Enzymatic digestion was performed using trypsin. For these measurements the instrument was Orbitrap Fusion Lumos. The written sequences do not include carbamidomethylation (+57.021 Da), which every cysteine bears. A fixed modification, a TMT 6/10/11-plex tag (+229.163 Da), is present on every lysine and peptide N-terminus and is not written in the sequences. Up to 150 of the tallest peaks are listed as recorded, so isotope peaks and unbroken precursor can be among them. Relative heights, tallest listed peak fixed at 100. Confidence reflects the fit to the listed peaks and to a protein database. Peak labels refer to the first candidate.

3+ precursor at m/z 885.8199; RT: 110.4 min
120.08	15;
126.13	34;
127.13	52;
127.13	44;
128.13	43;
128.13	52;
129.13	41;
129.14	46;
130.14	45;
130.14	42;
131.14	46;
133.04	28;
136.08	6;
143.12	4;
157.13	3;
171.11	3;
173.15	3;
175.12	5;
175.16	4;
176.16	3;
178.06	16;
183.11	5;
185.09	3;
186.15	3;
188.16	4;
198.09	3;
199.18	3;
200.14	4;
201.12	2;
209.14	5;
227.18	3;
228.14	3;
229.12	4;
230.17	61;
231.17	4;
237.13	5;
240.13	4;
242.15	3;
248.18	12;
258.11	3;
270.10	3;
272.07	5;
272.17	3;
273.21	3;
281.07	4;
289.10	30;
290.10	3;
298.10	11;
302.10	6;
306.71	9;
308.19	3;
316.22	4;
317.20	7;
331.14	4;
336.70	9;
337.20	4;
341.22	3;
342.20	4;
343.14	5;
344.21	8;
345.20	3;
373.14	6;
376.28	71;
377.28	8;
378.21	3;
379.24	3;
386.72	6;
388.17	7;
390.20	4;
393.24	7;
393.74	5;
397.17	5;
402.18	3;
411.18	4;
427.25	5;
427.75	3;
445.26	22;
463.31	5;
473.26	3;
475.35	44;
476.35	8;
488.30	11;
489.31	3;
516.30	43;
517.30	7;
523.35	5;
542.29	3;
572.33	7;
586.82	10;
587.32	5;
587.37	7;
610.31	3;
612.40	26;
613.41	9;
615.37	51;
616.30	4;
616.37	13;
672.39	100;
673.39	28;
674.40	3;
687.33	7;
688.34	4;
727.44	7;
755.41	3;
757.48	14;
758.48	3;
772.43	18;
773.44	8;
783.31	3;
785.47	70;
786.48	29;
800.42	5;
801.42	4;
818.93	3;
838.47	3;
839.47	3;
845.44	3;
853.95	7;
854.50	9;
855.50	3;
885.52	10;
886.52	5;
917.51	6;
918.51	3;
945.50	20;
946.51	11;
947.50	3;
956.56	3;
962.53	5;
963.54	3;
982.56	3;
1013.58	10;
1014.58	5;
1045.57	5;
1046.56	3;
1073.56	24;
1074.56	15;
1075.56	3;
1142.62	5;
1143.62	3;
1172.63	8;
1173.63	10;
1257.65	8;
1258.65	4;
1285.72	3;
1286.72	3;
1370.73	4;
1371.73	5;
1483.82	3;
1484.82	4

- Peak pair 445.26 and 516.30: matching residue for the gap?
  The observed gap, 71.04, agrees with the residue mass of alanine (A), 71.04.

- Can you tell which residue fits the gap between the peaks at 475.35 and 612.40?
  Gap of 137.05 observed, consistent with residue mass 137.06 for histidine (H).

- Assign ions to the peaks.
  376.28 [y1 +K], 475.35 [y2 +V], 612.40 [y3 +H], 306.71 [y3^2], 772.43 [y4 +C], 386.72 [y4^2], 956.56 [y6 +AL], 1013.58 [y7 +G], 1142.62 [y8 +E], 1257.65 [y9 +D], 1370.73 [y10 +L], 1483.82 [y11 +L], 317.20 [b1 +S], 445.26 [b2 +Q], 516.30 [b3 +A], 615.37 [b4 +V], 672.39 [b5 +G], 785.47 [b6 +I], 945.50 [b7 +C], 1073.56 [b8 +Q], 1172.63 [b9 +V], 1285.72 [b10 +L], 755.41 [y4-17], 378.21 [y4-17^2], 427.25 [b2-18], 488.30 [a3], 587.37 [a4], 757.48 [a6], 917.51 [a7], 1045.57 [a8], 143.12 [internal AV-28], 171.11 [internal AV], 199.18 [internal LL-28], 200.14 [internal QV-28], 201.12 [internal LD-28], 209.14 [internal HV-28], 227.18 [internal LL], 228.14 [internal QV], 229.12 [internal LD], 237.13 [internal HV], 242.15 [internal GAL], 258.11 [internal EGA], 270.10 [internal CH-28], 289.10 [internal CQ], 298.10 [internal CH], 302.10 [internal DEG], 331.14 [internal GIC], 341.22 [internal QVL], 342.20 [internal LLD], 373.14 [internal DEGA], 388.17 [internal CQV], 397.17 [internal CHV], 402.18 [internal ICQ], 411.18 [internal LCH], 133.04 [immonium C(cam)], 230.17 [tag ion], 126.13 [tag reporter], 127.13 [tag reporter], 127.13 [tag reporter], 128.13 [tag reporter], 128.13 [tag reporter], 129.13 [tag reporter], 129.14 [tag reporter], 130.14 [tag reporter], 130.14 [tag reporter], 131.14 [tag reporter], 231.17 [tag ion iso1], 290.10 [internal CQ iso1], 377.28 [y1 iso1], 476.35 [y2 iso1], 489.31 [a3 iso1], 517.30 [b3 iso1], 613.41 [y3 iso1], 616.37 [b4 iso1], 673.39 [b5 iso1], 674.40 [b5 iso2], 758.48 [a6 iso1], 773.44 [y4 iso1], 786.48 [b6 iso1], 918.51 [a7 iso1], 946.51 [b7 iso1], 1014.58 [y7 iso1], 1046.56 [a8 iso1], 1074.56 [b8 iso1], 1075.56 [b8 iso2], 1143.62 [y8 iso1], 1173.63 [b9 iso1], 1258.65 [y9 iso1], 1286.72 [b10 iso1], 1371.73 [y10 iso1], 1484.82 [y11 iso1]

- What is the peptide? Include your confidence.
    SQAVGICQVLLDEGALCHVK (confidence 0.99)

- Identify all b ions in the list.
  b1, b2, b3, b4, b5, b6, b7, b8, b9 and b10.